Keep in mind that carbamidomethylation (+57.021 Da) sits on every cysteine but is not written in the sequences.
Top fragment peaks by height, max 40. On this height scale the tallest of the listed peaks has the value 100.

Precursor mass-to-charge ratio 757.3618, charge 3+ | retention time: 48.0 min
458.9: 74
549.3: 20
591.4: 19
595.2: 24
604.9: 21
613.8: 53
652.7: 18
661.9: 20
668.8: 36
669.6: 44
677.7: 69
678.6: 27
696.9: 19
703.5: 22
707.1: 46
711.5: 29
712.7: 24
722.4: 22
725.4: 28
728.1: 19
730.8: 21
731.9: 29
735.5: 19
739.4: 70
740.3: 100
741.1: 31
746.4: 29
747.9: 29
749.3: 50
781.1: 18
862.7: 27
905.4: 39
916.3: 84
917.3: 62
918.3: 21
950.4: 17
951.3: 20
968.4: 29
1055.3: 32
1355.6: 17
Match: AHAESVNLQFEQPLDEDTAR 90%
Matched intensity: 38% | Bonds covered: 7 of 19 | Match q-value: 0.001 | Neutral mass: 2269.064 Da
Fragment assignments: 458.9 = y8++ | 549.3 = b10++ | 591.4 = y5 | 595.2 = b6 | 604.9 = b11-H2O++ | 613.8 = b11++ | 668.8 = b12-H2O++ | 677.7 = b12++ | 905.4 = b16++ | 916.3 = y8 | 917.3 = y8 isotope | 950.4 = b9

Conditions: Enzymatic digestion was performed using trypsin. Tandem mass spectra were obtained by CID. Fragments were measured at unit resolution, so match them within 0.5 m/z.